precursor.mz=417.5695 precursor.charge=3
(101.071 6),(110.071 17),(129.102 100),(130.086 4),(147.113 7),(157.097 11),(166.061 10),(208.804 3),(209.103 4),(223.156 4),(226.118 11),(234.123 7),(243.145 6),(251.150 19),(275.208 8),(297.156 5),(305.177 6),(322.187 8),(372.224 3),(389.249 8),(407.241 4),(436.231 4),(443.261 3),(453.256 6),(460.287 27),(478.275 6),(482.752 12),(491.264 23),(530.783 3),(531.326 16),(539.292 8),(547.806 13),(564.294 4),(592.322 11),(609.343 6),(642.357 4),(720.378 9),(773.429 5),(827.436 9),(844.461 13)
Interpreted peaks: 101.071 immonium Q | 110.071 immonium H | 129.102 a2 | 130.086 y1-17 | 147.113 y1 | 157.097 b2 | 209.103 int(HA) | 223.156 int(IH-28) | 243.145 int(NK) | 251.150 int(IH) | 275.208 y2 | 322.187 int(IHA) | 372.224 y3-17 | 389.249 y3 | 407.241 b4 | 436.231 int(IHAN) | 443.261 y4-17 | 460.287 y4 | 478.275 b5 | 482.752 y9-17(2+) | 491.264 y9(2+) | 531.326 y5 | 539.292 y10-17(2+) | 547.806 y10(2+) | 592.322 b6 | 642.357 y6-17 | 720.378 b7 | 773.429 y7 | 827.436 y8-17 | 844.461 y8
Candidate peptides:
1) GVIHANQAANKK (firm)
Modified residues: none
Chemical formula: C53H91N19O16
Calculated mass: 1249.6891 Da
Cleavages seen: 10 of 11
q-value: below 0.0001
Protein match: Small ribosomal subunit protein bS20 (rpsT, A0A9R0P2Y6)
Location: 65-76
Measured neutral mass: 1249.687 Da
Residues whose order the peaks leave open: G1-V2

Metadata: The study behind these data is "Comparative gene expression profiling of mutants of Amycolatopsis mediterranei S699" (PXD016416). This sample is of Amycolatopsis mediterranei S699 origin. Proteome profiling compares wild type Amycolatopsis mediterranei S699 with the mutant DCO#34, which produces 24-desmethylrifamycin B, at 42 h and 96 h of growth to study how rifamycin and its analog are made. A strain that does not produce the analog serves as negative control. Proteins were digested with trypsin. The instrument in this experiment was Q Exactive.